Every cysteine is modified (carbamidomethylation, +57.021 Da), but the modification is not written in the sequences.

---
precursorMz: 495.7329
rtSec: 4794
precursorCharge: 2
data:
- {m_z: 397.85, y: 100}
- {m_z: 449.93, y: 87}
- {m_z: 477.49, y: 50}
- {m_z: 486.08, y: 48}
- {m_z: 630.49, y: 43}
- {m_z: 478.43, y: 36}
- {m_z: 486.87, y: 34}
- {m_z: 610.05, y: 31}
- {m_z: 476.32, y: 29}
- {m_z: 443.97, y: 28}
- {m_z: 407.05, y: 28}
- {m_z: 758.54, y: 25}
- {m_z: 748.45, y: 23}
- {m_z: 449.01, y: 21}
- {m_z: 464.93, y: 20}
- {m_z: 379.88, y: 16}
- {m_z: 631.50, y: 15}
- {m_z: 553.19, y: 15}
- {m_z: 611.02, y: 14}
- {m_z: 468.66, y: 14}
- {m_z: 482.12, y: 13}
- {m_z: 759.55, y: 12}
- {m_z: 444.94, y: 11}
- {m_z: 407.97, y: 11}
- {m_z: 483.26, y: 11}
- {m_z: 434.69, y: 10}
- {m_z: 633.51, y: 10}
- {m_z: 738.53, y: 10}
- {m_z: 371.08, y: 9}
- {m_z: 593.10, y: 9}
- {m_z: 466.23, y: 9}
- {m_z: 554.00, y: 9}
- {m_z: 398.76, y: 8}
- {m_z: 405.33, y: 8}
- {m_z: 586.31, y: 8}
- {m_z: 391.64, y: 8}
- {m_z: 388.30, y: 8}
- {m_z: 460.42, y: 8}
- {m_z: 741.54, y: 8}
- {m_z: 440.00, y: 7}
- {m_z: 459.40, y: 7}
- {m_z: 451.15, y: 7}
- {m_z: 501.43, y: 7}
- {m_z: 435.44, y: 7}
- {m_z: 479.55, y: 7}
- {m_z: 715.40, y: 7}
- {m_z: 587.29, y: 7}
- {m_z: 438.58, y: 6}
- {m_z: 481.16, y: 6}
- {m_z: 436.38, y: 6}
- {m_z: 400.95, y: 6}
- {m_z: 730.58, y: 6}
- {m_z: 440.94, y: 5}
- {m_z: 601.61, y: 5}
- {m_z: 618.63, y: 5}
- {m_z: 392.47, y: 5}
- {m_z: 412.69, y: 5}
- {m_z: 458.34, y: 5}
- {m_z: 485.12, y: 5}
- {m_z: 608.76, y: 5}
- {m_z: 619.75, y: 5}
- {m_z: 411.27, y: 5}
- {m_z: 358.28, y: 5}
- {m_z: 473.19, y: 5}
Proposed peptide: [+27.9949]-TIDDLEEK (toss-up)
Peak assignments:
y3	405.33
y5	633.51
y6	748.45
b3	358.28
b4	473.19
b5	586.31
b6	715.40

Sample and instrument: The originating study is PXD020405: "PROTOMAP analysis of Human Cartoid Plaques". Species: Homo sapiens. Conditions of this sample: material: carotid atherosclerotic plaque tissue; clinical group: carotid atherosclerosis; method: SDS-PAGE in-gel tryptic digest, label-free LC-MS/MS; fraction: gel band 14. Proteolytic enzyme: trypsin. Acquired with CID fragmentation. Fragment masses are of low resolution, good to about 0.5 m/z.